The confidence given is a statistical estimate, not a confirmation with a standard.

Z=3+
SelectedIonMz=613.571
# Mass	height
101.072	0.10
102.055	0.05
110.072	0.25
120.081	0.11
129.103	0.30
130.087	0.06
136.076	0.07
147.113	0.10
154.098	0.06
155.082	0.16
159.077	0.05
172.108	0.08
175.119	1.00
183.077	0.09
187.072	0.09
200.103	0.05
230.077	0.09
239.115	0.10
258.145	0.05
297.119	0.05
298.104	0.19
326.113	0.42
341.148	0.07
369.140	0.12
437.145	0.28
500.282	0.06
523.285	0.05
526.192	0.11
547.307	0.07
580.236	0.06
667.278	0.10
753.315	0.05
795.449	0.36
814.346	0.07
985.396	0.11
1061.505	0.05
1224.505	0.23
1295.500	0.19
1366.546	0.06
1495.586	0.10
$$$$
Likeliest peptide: QADAANNFHDNDAEC[+47.9847]R (prob. 40%) or other (prob. 60%)
Peaks accounted for: 175.119 (y1); 326.113 (y2); 437.145 (y3-H2O); 110.072 (imm(H)); 298.104 (b3-NH3); 1295.500 (b12-H2O); 369.140 (b4-NH3); 526.192 (y4); 120.081 (imm(F)); 1495.586 (b14-H2O); 667.278 (b7-H2O); 101.072 (a1); 183.077 (b2-NH3); 187.072 (AD internal); 230.077 (DN internal); 172.108 (a2); 814.346 (b8-H2O); 1366.546 (b13-H2O); 297.119 (b3-H2O); 159.077 (AD-CO internal); 102.055 (imm(E)); 200.103 (b2)

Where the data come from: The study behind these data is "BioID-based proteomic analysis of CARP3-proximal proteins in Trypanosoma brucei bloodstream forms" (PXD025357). The analysed material came from Trypanosoma brucei. Cleavage enzyme: trypsin. Instrument: Q Exactive. Note that fragments of known charge are reported as if singly charged.